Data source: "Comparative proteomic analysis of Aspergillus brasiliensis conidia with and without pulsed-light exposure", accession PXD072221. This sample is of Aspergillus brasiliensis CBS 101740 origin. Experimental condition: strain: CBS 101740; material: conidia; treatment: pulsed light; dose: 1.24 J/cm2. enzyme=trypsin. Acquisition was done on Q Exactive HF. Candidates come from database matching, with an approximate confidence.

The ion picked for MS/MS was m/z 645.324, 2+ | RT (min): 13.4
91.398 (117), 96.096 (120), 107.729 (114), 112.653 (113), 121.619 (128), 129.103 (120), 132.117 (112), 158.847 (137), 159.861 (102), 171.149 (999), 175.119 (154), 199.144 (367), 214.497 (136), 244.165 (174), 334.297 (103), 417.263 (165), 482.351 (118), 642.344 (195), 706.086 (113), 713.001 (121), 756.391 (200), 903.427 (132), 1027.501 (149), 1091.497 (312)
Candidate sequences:
- VVSTM[+15.9949]NPAETPK	90%
Modified residues: oxidation on M5
Elemental formula: C54H92N14O20S
Intensity explained: 59%
Protein: Cholesterol oxidase (ASPBRDRAFT_204420, A0A1L9URA2)
Taxon: Aspergillus brasiliensis
Order not fixed by the main ion series: S3-T4, P7-T10, P11-K12
Ion assignments: [(244.165, "y2"), (642.344, "y6"), (756.391, "y7"), (903.427, "y8"), (1091.497, "y10"), (199.144, "b2"), (129.103, "y1-H2O"), (1027.501, "y10-CH4SO"), (171.149, "a2")]